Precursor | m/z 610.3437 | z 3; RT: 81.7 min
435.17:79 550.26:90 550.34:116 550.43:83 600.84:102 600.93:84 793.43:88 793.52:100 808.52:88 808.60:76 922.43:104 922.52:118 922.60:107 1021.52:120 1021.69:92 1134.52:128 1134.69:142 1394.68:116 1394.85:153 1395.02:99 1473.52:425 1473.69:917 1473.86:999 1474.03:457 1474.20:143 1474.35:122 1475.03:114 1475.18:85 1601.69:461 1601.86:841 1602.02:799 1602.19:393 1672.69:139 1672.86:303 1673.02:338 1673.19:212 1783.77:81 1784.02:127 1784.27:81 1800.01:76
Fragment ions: y4 at 550.34, y6 at 793.52, y7 at 922.52, y8 at 1021.52, y9 at 1134.69, y12 at 1473.86, y13 at 1601.86, y14 at 1673.02, b7 at 808.52, b12 at 1394.85
Candidate: [Carbamidomethyl]-VAKPLEIVEDKDFLR
Confidence: medium, 75%
Alternatives: VAKPLE[Carbamidomethyl]IVEDKDFLR [very low, 5%]; something unlisted [very low, 20%]
The peaks do not settle the modification site.
Neutral mass: 1828.009 Da

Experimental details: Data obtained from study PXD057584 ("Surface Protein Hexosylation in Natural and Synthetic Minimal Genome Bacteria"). The study covers Mycoplasmoides genitalium G37 and Mycoplasma mycoides subsp. capri str. GM12. The peptides result from digestion with trypsin. Instrument used: LTQ Orbitrap Velos Pro. Low-resolution MS/MS; allow 0.5 m/z on fragment masses.